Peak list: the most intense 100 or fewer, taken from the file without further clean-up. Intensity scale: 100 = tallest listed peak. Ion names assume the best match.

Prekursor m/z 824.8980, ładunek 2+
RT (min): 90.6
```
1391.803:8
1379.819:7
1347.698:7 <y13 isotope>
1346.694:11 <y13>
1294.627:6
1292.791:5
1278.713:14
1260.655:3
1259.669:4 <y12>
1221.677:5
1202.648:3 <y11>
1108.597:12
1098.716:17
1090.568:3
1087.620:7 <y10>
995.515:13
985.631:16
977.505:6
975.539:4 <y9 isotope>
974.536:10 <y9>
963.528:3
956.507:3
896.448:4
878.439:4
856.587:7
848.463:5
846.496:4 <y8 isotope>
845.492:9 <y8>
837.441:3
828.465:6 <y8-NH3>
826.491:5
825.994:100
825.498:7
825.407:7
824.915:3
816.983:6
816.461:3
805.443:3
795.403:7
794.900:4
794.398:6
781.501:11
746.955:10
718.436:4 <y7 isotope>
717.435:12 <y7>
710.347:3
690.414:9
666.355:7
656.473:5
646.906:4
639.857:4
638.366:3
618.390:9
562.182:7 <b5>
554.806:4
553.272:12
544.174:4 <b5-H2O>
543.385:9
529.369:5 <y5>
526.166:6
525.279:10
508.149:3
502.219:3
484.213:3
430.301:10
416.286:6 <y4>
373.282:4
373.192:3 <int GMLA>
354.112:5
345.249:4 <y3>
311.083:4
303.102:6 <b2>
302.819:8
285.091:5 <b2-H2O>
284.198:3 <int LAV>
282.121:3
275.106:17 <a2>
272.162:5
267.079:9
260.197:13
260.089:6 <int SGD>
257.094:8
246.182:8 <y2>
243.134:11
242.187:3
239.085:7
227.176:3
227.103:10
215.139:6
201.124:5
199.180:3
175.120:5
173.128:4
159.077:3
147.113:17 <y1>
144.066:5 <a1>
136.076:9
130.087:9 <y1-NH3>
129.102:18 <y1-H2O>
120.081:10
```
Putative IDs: {"(ac)-EMSGDLEQGMLAVVK": "75%"}
Observed mass: 1647.781 Da

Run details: The biological material was derived from Mus musculus. Sample details: strain: C57BL/6; material: jejunum enterocytes. The protease used was trypsin. MS2 fragmentation method: HCD.